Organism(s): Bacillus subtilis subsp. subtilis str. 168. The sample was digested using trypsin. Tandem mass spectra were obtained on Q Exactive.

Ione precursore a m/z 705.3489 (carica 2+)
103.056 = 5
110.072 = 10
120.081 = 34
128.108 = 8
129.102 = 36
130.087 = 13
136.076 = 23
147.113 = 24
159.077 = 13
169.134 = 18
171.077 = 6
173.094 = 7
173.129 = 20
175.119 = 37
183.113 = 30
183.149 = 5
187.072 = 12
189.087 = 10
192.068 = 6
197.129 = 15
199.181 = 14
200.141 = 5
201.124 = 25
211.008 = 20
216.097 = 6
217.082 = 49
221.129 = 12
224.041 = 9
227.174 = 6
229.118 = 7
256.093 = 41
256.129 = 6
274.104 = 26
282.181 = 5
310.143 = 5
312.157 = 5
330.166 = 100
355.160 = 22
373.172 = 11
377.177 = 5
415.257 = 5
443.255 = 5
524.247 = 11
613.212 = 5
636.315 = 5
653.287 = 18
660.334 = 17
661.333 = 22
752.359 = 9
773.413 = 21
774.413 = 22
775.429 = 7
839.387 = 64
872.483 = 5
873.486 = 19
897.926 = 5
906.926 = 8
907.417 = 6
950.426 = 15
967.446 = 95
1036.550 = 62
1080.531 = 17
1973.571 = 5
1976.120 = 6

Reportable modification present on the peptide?
Modifications to report: none.

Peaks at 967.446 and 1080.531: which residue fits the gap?
Gap 113.085: leucine or isoleucine (L/I), residue mass 113.084.

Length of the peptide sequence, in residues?
Its length is 12 residues.

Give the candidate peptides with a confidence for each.
TDLIQSVEFSDR
Chance of being right: 99%

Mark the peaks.
175.119 (y1) | 377.177 (y3) | 524.247 (y4) | 653.287 (y5) | 752.359 (y6) | 839.387 (y7) | 967.446 (y8) | 1080.531 (y9) | 217.082 (b2) | 330.166 (b3) | 443.255 (b4) | 950.426 (y8-NH3) | 312.157 (b3-H2O) | 189.087 (a2) | 415.257 (a4) | 199.181 (internal LI-CO) | 201.124 (internal DL-CO) | 216.097 (internal QS) | 227.174 (internal LI) | 229.118 (internal DL) | 120.081 (immonium F)

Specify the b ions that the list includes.
b2, b3 and b4.